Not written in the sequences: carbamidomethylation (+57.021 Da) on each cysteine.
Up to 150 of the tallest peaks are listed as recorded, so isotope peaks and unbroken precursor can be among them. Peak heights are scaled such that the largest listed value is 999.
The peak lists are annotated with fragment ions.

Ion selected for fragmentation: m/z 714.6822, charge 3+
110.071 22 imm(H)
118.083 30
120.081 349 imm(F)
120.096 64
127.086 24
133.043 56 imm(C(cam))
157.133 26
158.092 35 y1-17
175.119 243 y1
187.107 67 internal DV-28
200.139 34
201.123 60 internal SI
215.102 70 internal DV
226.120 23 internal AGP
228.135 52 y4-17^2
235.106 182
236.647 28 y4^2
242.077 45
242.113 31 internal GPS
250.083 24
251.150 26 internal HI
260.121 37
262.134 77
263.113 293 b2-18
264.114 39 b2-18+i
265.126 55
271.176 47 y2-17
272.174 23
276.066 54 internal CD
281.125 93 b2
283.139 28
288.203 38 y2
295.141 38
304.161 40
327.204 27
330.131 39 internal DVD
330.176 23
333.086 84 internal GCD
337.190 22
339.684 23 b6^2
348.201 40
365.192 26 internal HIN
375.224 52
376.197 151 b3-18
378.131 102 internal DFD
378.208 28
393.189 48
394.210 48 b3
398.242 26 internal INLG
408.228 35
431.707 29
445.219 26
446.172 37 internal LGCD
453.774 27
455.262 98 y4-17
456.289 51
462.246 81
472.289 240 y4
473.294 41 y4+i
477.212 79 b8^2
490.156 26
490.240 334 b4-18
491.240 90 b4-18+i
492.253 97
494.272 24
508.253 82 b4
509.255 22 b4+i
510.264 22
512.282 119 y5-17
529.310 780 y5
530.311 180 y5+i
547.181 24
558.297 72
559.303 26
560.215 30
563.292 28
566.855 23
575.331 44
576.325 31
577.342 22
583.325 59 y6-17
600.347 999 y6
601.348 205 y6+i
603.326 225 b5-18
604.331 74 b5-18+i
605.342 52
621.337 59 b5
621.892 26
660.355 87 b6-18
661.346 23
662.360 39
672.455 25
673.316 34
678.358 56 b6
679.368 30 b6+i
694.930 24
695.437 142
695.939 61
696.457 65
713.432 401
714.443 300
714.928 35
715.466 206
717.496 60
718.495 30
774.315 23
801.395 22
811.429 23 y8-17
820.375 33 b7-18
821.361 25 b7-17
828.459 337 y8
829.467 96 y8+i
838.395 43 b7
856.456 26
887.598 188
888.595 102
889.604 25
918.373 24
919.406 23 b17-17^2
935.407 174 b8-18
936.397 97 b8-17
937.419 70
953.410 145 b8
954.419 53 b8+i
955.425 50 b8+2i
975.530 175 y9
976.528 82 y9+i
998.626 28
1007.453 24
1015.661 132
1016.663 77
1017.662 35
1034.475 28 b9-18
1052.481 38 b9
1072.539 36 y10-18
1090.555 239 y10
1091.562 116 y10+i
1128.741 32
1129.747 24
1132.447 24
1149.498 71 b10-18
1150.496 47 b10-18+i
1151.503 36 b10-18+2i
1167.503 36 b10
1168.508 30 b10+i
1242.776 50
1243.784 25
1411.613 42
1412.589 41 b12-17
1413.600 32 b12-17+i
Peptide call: E(me)HINLGCDVDFDIAGPSIR
Confidence: probable
Modified residues: methylation on E1 | Chemical formula: C92H144N26O31S | Bonds covered: 15 of 18 | Measured neutral mass: 2141.025 Da | Residues the ladder does not order: E1-H2, D12-I13, P16-S17

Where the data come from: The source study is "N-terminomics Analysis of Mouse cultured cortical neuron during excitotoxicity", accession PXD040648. Source species: Mus musculus. Sample conditions: strain: C57BL/6; material: primary cortical neurons (embryonic, 7 days in vitro); medium: neurobasal medium with B27; extract: N-terminal peptide enrichment (TAILS); fraction: fraction 1. The peptides come from proteins digested with trypsin. Spectra were acquired by HCD fragmentation; the instrument was LTQ Orbitrap.